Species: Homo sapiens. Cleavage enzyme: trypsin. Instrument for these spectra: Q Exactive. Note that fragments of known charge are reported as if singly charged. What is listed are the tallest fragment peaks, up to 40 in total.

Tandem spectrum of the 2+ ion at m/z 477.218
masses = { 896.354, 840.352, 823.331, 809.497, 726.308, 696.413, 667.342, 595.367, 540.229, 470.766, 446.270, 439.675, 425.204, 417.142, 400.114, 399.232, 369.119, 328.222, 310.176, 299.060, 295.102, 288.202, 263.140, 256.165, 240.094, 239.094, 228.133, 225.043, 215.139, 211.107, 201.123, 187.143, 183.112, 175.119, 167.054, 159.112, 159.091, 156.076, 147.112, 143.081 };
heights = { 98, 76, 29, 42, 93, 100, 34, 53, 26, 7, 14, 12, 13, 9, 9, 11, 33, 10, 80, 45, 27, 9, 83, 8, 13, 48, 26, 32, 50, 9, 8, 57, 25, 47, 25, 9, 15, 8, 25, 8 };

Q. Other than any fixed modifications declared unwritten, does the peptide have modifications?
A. No, none.

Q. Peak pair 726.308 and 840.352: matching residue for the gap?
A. Subtraction gives 114.044, which matches the residue mass of asparagine (N) (114.043).

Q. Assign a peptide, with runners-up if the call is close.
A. LNWDDYK, 0.90

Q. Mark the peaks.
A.
y1: 147.112
Imm-W: 159.091
b2-17: 211.107
b2: 228.133
y2: 310.176
int. WDD: 417.142
y3: 425.204
y4: 540.229
y5: 726.308
y6-17: 823.331
y6: 840.352

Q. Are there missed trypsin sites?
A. No, none.

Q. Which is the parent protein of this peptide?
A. Glycerol-3-phosphate dehydrogenase, mitochondrial (GPD2, P43304), residues 581 to 587.

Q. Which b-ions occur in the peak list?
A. b2.